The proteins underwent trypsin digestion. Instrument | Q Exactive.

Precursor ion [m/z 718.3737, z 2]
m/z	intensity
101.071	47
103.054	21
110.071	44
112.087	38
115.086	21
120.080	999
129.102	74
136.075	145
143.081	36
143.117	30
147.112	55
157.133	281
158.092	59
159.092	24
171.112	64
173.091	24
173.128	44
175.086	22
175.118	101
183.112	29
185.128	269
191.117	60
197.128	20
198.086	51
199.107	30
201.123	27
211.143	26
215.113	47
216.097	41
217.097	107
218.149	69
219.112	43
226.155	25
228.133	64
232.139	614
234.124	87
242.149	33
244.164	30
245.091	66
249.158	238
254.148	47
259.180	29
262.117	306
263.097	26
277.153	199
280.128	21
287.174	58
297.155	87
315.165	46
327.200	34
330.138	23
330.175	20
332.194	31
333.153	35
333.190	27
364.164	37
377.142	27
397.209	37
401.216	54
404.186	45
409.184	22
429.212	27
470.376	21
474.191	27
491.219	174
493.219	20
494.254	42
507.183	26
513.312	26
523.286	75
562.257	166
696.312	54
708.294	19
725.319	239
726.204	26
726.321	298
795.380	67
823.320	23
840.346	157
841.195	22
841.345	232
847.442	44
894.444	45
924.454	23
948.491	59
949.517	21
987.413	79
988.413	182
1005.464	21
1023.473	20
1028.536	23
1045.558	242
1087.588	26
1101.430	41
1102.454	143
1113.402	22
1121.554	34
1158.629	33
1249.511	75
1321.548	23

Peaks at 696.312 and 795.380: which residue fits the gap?
Spacing 99.068 -> valine (V), residue mass 99.068.

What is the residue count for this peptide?
13 residues.

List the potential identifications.
1. QSVVQVVSDFEAK - 0.99

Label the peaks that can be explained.
147.112  y1
218.149  y2
494.254  y4
696.312  y6
795.380  y7
894.444  y8
1121.554  y10
216.097  b2
315.165  b3
129.102  y1-H2O
201.123  y2-NH3
1005.464  y9-NH3
198.086  b2-H2O
297.155  b3-H2O
397.209  b4-NH3
924.454  b9-H2O
101.071  a1
287.174  a3
327.200  int. VVQ
120.080  imm F
Probable co-eluting peptide: LAFNFDYASGDGR/2 at m/z 716.82, with y1 175.118, b2 185.128, y2 232.139, b3 332.194, y4 404.186, y5 491.219, y6 562.257, y7 725.319, y8 840.346, y9 987.413